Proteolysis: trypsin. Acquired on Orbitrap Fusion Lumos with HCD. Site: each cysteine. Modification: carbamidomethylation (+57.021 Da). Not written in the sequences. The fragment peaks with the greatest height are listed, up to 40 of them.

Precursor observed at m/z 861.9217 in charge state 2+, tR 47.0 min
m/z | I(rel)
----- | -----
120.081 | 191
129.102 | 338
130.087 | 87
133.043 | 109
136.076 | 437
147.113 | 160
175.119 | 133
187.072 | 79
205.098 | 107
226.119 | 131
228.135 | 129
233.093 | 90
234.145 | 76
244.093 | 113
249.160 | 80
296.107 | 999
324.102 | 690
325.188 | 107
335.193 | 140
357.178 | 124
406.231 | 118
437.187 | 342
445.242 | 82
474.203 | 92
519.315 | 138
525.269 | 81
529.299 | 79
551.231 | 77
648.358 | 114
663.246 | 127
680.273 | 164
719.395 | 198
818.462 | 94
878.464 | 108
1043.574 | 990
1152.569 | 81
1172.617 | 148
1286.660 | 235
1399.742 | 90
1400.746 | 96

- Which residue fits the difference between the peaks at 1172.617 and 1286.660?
  Taking the difference yields 114.043, in agreement with asparagine (N), residue mass 114.043.

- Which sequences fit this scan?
  CYLNEPQVAELATSK - firm

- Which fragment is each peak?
  147.113 [y1], 234.145 [y2], 335.193 [y3], 406.231 [y4], 519.315 [y5], 648.358 [y6], 719.395 [y7], 818.462 [y8], 1043.574 [y10], 1172.617 [y11], 1286.660 [y12], 1399.742 [y13], 324.102 [b2], 437.187 [b3], 551.231 [b4], 680.273 [b5], 129.102 [y1-H2O], 130.087 [y1-NH3], 663.246 [b5-NH3], 133.043 [a1], 296.107 [a2], 226.119 [int. PQ], 228.135 [int. LN], 244.093 [int. NE], 325.188 [int. PQV], 357.178 [int. LNE], 525.269 [int. PQVAE], 136.076 [imm Y], 1400.746 [y13+i]

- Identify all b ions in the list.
  b2, b3, b4 and b5.

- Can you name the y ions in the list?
  y1, y2, y3, y4, y5, y6, y7, y8, y10, y11, y12 and y13.